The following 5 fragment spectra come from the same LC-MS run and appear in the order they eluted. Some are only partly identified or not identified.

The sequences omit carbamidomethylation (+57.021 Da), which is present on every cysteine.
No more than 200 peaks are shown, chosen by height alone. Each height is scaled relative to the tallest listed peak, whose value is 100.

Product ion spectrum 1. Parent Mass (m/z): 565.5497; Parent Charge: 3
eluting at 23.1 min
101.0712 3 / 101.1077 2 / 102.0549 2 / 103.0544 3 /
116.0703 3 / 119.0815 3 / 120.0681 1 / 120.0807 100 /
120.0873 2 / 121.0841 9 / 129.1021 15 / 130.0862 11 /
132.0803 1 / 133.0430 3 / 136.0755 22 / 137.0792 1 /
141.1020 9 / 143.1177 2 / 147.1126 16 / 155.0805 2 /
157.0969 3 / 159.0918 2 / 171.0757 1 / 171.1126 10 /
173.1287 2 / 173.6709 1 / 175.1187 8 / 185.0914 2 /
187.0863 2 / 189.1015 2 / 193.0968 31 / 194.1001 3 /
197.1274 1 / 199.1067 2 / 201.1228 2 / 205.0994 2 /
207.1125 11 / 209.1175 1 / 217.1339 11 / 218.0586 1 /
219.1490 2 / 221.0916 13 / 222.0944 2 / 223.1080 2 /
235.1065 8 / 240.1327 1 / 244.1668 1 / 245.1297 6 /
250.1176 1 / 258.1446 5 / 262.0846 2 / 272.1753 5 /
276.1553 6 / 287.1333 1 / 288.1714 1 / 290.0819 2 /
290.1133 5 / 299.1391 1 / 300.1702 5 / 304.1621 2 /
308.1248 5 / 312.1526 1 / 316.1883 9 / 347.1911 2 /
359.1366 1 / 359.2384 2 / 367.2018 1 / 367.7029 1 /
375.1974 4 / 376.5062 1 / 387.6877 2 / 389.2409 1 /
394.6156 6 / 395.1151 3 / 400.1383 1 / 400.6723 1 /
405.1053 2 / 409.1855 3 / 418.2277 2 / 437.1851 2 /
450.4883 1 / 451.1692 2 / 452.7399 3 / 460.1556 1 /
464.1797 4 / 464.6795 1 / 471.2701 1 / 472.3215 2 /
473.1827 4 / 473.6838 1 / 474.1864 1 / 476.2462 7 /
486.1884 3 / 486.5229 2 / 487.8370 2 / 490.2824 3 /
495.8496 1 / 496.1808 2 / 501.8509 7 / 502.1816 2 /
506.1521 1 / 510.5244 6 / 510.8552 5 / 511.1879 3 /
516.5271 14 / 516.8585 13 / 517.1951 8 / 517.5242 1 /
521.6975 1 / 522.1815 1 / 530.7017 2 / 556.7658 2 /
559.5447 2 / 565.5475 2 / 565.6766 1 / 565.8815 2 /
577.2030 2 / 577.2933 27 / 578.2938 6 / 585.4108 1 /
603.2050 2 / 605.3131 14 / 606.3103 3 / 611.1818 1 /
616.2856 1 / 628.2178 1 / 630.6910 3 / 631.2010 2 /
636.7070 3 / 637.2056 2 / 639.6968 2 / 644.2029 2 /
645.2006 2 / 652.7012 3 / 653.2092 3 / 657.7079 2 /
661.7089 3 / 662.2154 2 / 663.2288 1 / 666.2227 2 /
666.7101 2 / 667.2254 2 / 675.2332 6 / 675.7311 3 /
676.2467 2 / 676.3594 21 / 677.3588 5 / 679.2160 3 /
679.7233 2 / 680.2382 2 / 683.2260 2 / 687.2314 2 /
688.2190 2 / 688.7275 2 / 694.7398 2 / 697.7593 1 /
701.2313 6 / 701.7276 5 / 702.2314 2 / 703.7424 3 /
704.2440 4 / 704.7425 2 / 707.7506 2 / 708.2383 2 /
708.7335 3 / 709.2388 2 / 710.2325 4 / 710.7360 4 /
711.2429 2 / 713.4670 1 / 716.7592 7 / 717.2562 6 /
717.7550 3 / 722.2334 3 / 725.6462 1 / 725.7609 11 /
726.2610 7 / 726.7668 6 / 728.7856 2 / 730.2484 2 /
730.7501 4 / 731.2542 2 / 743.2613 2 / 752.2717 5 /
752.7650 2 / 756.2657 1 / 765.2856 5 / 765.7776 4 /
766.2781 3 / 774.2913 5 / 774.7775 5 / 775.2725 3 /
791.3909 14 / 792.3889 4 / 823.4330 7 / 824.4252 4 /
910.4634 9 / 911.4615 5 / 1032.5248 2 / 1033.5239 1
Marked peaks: 147.1126 y(1), 276.1553 y(2), 347.1911 y(3), 418.2277 y(4), 473.1827 y(8)++, 530.7017 y(9)++, 675.2332 y(11)++, 725.7609 y(12)++, 774.2913 y(13)++, 516.5271 y(13)+++, 245.1297 b(2), 129.1021 y(1)-H2O, 130.0862 y(1)-NH3, 258.1446 y(2)-H2O, 464.1797 y(8)-H2O++, 521.6975 y(9)-H2O++, 522.1815 y(9)-NH3++, 666.2227 y(11)-H2O++, 666.7101 y(11)-NH3++, 716.7592 y(12)-H2O++, 765.2856 y(13)-H2O++, 765.7776 y(13)-NH3++, 217.1339 a(2), 559.5447 prec-H2O+++, 565.5475 prec+++, 359.1366 int(PTC), 405.1053 int(CED), 506.1521 int(TCED), 603.2050 int(PTCED), 101.1077 K immonium, 102.0549 E immonium, 120.0807 F immonium, 133.0430 C(cam) immonium, 121.0841 F immonium 13C, 464.6795 y(8)-H2O++ 13C, 473.6838 y(8)++ 13C, 474.1864 y(8)++ 13C2, 516.8585 y(13)+++ 13C, 517.1951 y(13)+++ 13C2, 565.8815 prec+++ 13C, 675.7311 y(11)++ 13C, 717.2562 y(12)-H2O++ 13C, 717.7550 y(12)-H2O++ 13C2, 726.2610 y(12)++ 13C, 726.7668 y(12)++ 13C2, 766.2781 y(13)-NH3++ 13C
Likeliest peptide: FPTCEDVTCEAAEK with a calcium ion in place of two protons (+37.947 Da) (unlocalised)
Probability correct: 90%
Protein match: Complement factor H (cfhl5, A0ABM3CBB4)

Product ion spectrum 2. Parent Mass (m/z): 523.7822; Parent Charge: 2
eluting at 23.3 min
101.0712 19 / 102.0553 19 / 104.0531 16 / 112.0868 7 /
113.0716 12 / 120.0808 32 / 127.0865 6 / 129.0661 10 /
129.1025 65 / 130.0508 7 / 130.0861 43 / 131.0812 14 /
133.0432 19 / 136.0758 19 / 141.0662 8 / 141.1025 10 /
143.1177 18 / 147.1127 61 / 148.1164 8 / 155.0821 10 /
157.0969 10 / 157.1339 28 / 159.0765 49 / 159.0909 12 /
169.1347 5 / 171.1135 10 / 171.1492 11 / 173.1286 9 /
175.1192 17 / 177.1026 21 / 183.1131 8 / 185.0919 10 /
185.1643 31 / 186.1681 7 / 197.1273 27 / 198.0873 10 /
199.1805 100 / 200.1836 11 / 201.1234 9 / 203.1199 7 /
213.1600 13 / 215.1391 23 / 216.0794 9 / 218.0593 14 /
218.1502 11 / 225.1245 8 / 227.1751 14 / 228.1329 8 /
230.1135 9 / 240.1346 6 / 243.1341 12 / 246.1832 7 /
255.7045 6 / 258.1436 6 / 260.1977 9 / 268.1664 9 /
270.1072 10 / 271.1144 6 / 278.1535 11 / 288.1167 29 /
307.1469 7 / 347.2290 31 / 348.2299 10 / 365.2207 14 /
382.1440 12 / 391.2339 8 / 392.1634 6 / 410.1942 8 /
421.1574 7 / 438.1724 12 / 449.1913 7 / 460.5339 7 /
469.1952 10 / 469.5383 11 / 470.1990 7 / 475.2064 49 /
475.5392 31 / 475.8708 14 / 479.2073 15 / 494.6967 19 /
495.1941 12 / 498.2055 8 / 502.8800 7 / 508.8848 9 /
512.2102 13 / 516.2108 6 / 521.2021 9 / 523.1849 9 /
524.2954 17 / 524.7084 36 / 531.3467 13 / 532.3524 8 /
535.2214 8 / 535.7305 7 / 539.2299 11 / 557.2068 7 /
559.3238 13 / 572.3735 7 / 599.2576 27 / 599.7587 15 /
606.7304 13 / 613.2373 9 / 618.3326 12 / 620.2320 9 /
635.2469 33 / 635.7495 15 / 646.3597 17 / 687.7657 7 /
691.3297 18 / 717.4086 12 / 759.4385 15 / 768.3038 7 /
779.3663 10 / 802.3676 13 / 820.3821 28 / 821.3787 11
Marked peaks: 147.1127 y(1), 260.1977 y(2), 391.2339 y(3), 559.3238 y(5), 646.3597 y(6), 759.4385 y(7), 159.0765 b(2), 288.1167 b(3), 129.1025 y(1)-H2O, 130.0861 y(1)-NH3, 141.0662 b(2)-H2O, 270.1072 b(3)-H2O, 131.0812 a(2), 102.0553 E immonium, 104.0531 M immonium, 148.1164 y(1) 13C
Likeliest peptide: TGEISPAMIK
Probability correct: 99%
Precursor mass error: +2.0 ppm; Order taken from the database: T1-G2, P6-A7

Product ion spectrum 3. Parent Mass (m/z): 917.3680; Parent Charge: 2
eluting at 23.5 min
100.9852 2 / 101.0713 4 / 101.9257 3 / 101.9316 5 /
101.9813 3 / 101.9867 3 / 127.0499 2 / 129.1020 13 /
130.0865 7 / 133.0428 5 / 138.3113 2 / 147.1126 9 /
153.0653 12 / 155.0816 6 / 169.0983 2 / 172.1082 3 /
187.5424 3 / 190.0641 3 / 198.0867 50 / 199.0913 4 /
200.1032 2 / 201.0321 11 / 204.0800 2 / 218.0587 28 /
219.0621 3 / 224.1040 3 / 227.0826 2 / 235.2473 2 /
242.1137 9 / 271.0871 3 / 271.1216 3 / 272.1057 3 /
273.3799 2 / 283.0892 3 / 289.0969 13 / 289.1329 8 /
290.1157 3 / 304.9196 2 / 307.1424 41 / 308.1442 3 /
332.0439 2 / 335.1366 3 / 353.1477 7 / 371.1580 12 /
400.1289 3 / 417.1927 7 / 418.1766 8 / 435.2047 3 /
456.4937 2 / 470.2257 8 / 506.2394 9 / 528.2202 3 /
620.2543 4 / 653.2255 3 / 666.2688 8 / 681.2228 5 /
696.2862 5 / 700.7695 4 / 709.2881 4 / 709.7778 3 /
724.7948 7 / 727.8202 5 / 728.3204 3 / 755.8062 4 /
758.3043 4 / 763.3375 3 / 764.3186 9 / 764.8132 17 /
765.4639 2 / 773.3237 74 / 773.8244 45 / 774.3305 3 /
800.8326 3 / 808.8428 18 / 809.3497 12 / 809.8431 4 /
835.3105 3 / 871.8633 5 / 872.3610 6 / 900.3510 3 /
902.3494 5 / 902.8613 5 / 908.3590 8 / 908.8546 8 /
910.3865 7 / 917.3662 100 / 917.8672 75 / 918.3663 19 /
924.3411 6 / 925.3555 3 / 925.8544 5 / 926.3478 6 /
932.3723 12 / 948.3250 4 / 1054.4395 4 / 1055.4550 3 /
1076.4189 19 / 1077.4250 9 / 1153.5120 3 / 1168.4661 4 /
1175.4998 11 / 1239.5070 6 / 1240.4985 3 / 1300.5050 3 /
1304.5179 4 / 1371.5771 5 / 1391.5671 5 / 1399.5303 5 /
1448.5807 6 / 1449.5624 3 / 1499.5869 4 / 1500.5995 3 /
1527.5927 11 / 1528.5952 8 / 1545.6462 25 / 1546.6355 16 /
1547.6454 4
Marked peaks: 147.1126 y(1), 307.1424 y(2), 435.2047 y(3), 506.2394 y(4), 666.2688 y(5), 910.3865 y(7), 1054.4395 y(9), 1153.5120 y(10), 1304.5179 y(11), 1391.5671 y(12), 696.2862 y(12)++, 1448.5807 y(13), 724.7948 y(13)++, 1545.6462 y(14), 773.3237 y(14)++, 808.8428 y(15)++, 218.0587 b(2), 289.0969 b(3), 681.2228 b(7), 924.3411 b(10), 1168.4661 b(12), 1399.5303 b(14), 1527.5927 b(15), 129.1020 y(1)-H2O, 130.0865 y(1)-NH3, 289.1329 y(2)-H2O, 290.1157 y(2)-NH3, 417.1927 y(3)-H2O, 418.1766 y(3)-NH3, 764.3186 y(14)-H2O++, 764.8132 y(14)-NH3++, 271.0871 b(3)-H2O, 190.0641 a(2), 908.3590 prec-H2O++, 917.3662 prec++, 155.0816 int(PG), 169.0983 int(AP), 172.1082 int(AQ-CO), 200.1032 int(AQ), 224.1040 int(PGS-H2O), 242.1137 int(PGS), 101.0713 Q immonium, 133.0428 C(cam) immonium, 219.0621 b(2) 13C, 308.1442 y(2) 13C, 773.8244 y(14)++ 13C, 774.3305 y(14)++ 13C2, 809.3497 y(15)++ 13C, 908.8546 prec-H2O++ 13C, 917.8672 prec++ 13C, 918.3663 prec++ 13C2, 1528.5952 b(15) 13C
Likeliest peptide: GCAPGSEVGSPFCAQCK plus a sodium ion in place of a proton (+21.982 Da), site not determined
Probability correct: 90%

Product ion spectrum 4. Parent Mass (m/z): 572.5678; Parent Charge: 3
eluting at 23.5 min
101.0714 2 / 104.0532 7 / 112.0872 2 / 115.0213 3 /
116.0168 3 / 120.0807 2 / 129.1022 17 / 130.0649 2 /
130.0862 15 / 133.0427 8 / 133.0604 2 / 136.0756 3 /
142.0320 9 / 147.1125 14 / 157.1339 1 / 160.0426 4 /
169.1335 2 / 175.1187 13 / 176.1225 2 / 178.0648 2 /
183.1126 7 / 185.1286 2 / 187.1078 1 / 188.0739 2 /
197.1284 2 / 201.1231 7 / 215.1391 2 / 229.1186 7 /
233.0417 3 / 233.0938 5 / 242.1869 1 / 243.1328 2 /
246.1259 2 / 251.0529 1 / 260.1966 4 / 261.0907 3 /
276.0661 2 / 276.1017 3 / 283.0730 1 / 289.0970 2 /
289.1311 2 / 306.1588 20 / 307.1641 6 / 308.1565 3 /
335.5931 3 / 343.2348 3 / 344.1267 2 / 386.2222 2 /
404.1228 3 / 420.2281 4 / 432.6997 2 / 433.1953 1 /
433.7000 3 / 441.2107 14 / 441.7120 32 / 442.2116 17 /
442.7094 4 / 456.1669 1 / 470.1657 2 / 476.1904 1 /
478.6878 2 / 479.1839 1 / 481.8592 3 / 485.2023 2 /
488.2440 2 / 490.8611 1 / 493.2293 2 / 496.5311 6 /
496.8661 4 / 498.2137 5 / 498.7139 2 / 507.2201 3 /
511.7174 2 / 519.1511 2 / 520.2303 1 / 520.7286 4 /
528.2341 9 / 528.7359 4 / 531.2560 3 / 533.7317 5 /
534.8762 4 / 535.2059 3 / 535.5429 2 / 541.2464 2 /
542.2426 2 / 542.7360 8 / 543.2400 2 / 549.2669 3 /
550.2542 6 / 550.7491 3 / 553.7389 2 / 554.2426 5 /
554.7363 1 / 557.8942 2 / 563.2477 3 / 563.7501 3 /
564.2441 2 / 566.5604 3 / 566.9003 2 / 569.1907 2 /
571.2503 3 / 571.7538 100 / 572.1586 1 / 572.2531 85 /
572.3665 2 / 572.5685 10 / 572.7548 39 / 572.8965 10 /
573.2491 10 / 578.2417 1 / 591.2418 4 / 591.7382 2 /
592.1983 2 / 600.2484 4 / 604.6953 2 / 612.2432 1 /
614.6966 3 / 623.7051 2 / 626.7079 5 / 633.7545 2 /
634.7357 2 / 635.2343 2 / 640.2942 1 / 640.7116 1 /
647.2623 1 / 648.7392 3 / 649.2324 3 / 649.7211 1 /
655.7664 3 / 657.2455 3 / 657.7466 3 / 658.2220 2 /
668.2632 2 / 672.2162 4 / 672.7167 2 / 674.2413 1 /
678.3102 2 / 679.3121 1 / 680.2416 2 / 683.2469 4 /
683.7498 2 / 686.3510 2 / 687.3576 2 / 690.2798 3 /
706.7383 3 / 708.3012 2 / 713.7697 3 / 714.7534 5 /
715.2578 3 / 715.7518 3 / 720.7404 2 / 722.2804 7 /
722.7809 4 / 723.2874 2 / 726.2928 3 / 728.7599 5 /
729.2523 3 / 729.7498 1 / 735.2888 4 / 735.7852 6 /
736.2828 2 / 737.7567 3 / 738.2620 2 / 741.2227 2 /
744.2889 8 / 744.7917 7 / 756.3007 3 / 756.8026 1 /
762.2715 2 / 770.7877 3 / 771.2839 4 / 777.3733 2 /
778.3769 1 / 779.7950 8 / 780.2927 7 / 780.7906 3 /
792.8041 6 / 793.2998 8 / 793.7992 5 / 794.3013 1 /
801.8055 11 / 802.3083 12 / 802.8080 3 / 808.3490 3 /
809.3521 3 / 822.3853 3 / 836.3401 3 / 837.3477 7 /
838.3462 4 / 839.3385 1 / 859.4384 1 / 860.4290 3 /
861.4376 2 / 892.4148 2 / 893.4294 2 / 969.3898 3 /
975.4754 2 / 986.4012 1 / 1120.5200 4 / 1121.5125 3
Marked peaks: none
Likeliest peptide: not identified

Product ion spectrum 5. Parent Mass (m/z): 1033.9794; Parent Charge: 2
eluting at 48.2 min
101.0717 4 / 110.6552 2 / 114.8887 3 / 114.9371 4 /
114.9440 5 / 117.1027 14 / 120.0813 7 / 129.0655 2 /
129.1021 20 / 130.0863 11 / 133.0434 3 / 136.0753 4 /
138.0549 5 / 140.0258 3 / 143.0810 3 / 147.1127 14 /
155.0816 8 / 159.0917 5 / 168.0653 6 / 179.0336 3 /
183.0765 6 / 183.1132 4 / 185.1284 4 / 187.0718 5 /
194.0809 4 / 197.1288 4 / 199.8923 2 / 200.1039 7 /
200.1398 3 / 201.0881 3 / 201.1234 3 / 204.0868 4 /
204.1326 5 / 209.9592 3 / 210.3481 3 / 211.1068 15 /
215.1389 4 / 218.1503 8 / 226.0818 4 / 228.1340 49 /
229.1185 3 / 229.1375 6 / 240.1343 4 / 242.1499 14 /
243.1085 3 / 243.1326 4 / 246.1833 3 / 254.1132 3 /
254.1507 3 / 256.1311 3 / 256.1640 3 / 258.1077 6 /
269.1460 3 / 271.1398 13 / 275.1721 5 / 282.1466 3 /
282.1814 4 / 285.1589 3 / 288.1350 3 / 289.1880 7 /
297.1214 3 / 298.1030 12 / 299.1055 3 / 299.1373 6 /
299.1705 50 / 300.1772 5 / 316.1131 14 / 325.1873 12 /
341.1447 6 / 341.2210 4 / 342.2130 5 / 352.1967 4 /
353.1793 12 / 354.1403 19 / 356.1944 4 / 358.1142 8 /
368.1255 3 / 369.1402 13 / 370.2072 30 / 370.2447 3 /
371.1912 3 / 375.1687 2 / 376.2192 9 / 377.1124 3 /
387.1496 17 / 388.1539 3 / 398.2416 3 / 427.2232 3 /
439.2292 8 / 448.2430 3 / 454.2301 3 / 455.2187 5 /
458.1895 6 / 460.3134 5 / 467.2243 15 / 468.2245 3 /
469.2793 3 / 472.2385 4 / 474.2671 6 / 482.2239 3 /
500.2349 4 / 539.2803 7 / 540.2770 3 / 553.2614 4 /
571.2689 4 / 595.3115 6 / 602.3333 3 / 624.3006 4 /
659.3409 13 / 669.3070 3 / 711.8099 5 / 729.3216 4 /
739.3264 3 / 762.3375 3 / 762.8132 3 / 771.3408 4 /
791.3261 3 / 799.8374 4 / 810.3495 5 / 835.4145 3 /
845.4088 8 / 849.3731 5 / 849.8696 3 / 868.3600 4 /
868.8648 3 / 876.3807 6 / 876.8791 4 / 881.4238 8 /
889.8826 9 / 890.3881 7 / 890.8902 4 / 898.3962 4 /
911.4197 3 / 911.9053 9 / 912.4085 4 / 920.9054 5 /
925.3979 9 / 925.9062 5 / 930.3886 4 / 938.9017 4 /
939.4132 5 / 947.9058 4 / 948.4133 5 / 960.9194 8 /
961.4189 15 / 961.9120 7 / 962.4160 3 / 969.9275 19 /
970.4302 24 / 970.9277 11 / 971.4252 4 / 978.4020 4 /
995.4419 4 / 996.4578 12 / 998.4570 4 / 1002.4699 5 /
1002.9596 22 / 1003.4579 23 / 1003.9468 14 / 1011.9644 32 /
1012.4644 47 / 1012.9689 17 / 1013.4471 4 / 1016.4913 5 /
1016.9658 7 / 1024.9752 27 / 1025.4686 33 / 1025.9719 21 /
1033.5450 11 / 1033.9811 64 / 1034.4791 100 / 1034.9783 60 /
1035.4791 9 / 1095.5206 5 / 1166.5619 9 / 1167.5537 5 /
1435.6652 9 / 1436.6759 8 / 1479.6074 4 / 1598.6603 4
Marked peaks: 147.1127 y(1), 218.1503 y(2), 289.1880 y(3), 474.2671 y(5), 602.3333 y(6), 659.3409 y(7), 996.4578 y(10), 771.3408 y(15)++, 1598.6603 y(16), 799.8374 y(16)++, 849.3731 y(17)++, 228.1340 b(2), 299.1705 b(3), 370.2072 b(4), 469.2793 b(5), 129.1021 y(1)-H2O, 130.0863 y(1)-NH3, 201.1234 y(2)-NH3, 762.3375 y(15)-H2O++, 762.8132 y(15)-NH3++, 791.3261 y(16)-NH3++, 876.3807 y(18)-NH3++, 911.4197 y(19)-H2O++, 911.9053 y(19)-NH3++, 211.1068 b(2)-NH3, 282.1466 b(3)-NH3, 352.1967 b(4)-H2O, 353.1793 b(4)-NH3, 1166.5619 b(12)-H2O, 200.1398 a(2), 342.2130 a(4), 1024.9752 prec-H2O++, 1033.9811 prec++, 242.1499 int(AAV), 243.1085 int(GQG), 254.1507 int(VGP), 271.1398 int(QAA), 325.1873 int(AVGP), 101.0717 Q immonium, 229.1375 b(2) 13C, 300.1772 b(3) 13C, 849.8696 y(17)++ 13C, 876.8791 y(18)-NH3++ 13C, 912.4085 y(19)-NH3++ 13C, 1025.4686 prec-H2O++ 13C, 1025.9719 prec-H2O++ 13C2, 1034.4791 prec++ 13C, 1034.9783 prec++ 13C2, 1035.4791 prec++ 13C3
Likeliest peptide: VQAAVGPMTESLGEGQGQAAK, carrying a calcium ion in place of two protons (+37.947 Da) at an undetermined site
Probability correct: 90%
Protein match: Apolipoprotein A-II (apoa2, A0A1S3N7Q2)

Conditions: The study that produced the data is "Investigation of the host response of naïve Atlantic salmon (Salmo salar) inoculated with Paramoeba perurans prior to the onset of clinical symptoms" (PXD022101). The sample was taken from Salmo salar. Experimental condition: material: blood serum. Enzyme used for proteolysis: trypsin. MS instrument: Q Exactive | fragmentation: HCD.